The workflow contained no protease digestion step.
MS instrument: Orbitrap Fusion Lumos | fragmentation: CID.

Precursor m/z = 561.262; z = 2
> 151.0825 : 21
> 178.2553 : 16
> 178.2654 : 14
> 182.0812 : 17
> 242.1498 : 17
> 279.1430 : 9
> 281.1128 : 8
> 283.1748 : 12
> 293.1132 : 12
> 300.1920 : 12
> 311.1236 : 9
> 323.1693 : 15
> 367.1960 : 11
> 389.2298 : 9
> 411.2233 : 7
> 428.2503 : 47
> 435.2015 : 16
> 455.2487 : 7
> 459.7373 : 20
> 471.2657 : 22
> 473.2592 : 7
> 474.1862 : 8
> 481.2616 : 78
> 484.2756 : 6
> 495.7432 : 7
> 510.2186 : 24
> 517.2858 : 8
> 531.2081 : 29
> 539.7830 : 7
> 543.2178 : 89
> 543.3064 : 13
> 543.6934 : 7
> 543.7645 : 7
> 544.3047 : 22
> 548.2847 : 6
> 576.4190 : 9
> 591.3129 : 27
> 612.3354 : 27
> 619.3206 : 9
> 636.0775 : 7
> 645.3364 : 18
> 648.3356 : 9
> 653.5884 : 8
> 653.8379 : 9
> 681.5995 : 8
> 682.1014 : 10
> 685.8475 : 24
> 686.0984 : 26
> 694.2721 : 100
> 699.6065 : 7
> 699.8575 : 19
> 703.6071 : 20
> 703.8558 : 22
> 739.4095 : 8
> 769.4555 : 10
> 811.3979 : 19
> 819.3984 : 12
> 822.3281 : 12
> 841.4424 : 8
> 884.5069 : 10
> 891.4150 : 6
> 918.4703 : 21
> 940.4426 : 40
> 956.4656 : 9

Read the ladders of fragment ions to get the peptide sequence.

The uncharged mass of the precursor at m/z 561.262 (2+) is 1120.509 Da.

y ladder from the C-terminus, baseline water + proton = 19.018:
y1 182.0812: +163.0634 = Y
y2 311.1236: +129.0424 = E
y3 474.1862: +163.0626 = Y
y4 531.2081: +57.0219 = G
y5 694.2721: +163.0640 = Y
y6 822.3281: +128.0560 = Q
Step from the final y ion to the whole peptide (MH+): 299.19 = a gap (residues unknown)

Here is the b series, read from the N-terminus and starting from a proton (1.007):
b 300.1920: +299.1847 = a gap (residues unknown)
b 428.2503: +128.0583 = Q
b 591.3129: +163.0626 = Y
b 648.3356: +57.0227 = G
b 811.3979: +163.0623 = Y
b 940.4426: +129.0447 = E
Taking water and the last b ion from MH+ leaves 163.06 = Y

Together the steps give [299.1847]QYGYEY, with each open stretch written as its mass.

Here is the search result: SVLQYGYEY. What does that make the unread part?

SVL accounts for the 299.1847 gap (calc. 299.185).
Peptide mass: 1120.508 Da (calculated).

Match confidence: secure
Fragment matches:
* 694.2721 = y5
* 428.2503 = b4
* 940.4426 = b8
* 531.2081 = y4
* 591.3129 = b5
* 811.3979 = b7
* 182.0812 = y1
* 293.1132 = y2-18
* 300.1920 = b3
* 822.3281 = y6
* 311.1236 = y2
* 648.3356 = b6
* 474.1862 = y3
* 411.2233 = b4-17
Probably mixed in: QELLQTQDF, 2+, precursor 561.28. Ions: y2 281.1128, b4 484.2756, y4 510.2186, b5 612.3354, b7 841.4424, b8 956.4656